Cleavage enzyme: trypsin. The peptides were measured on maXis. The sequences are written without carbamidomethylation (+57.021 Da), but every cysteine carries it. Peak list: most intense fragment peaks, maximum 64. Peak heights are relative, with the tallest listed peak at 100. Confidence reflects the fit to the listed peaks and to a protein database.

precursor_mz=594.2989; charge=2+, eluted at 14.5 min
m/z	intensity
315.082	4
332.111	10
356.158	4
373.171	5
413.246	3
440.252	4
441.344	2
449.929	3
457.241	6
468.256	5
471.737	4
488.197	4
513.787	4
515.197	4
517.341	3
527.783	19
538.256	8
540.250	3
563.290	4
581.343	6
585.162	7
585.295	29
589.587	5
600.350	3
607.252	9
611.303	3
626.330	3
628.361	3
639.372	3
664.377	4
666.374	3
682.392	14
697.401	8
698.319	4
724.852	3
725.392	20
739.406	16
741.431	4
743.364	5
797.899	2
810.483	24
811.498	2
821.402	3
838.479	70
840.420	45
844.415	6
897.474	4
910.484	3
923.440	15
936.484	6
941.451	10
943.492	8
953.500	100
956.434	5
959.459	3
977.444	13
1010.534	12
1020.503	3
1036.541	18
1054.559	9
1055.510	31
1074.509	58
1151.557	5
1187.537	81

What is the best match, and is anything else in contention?
LPDRVTGVDTD
Confidence: confident

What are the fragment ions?
332.11 y3-H2O, 373.17 internal-TGVD, 468.26 b9-H2O++, 488.20 y5-H2O, 527.78 b10++, 581.34 b5, 585.30 p-H2O++, 607.25 y6, 626.33 internal-PDRVTG, 664.38 b6-H2O, 682.39 b6, 739.41 b7, 810.48 a8, 838.48 b8, 844.42 y8-H2O, 936.48 b9-NH3, 953.50 b9, 959.46 y9-H2O, 977.44 y9, 1036.54 b10-H2O, 1054.56 b10, 1074.51 y10